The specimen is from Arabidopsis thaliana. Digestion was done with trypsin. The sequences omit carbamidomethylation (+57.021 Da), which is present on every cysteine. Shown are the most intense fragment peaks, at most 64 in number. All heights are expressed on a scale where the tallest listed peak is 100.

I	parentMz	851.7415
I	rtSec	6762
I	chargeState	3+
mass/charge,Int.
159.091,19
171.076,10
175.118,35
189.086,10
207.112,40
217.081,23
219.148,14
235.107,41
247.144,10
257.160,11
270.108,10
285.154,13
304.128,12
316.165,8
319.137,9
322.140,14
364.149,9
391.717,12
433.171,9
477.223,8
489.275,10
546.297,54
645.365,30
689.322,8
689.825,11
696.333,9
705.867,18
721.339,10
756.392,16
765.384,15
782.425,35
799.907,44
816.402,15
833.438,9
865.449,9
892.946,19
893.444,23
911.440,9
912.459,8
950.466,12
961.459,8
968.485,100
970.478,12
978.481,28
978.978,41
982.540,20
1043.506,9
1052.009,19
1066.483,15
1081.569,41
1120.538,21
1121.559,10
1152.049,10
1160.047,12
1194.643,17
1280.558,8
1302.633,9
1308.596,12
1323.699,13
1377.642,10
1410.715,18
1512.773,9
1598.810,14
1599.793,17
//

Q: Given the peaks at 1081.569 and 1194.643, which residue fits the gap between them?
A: For a gap of 113.074, the match is leucine or isoleucine (L/I), with residue mass 113.084.

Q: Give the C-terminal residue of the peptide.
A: Arginine (R).

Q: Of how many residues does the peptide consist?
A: Peptide length = 24 residues.

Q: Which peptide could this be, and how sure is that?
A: YASEFGNWSTSELLGEHVGGSAVR, probability 0.99

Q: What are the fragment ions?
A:
y1 175.118
y5 489.275
y6 546.297
y7 645.365
y8 782.425
y8^2 391.717
y10 968.485
y11 1081.569
y12 1194.643
y13 1323.699
y14 1410.715
y14^2 705.867
y15^2 756.392
y16 1598.810
y16^2 799.907
y17^2 892.946
y19^2 978.481
y20^2 1052.009
y22^2 1160.047
b2 235.107
b3 322.140
y2-NH3 257.160
y20-NH3^2 1043.506
b3-H2O 304.128
b4-H2O 433.171
a2 207.112
internal-ST-H2O 171.076
internal-ST 189.086
internal-SE 217.081
internal-FGN 319.137
internal-SEF 364.149
imm(W) 159.091
y17^2 isotope 893.444
y19^2 isotope 978.978

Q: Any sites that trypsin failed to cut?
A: Zero.

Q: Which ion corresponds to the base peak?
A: m/z 968.485 is y10: the last 10 residues (GEHVGGSAVR), charge 1+.

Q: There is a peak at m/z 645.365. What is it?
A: The identity of the m/z 645.365 peak is y7: the last 7 residues (VGGSAVR), charge 1+.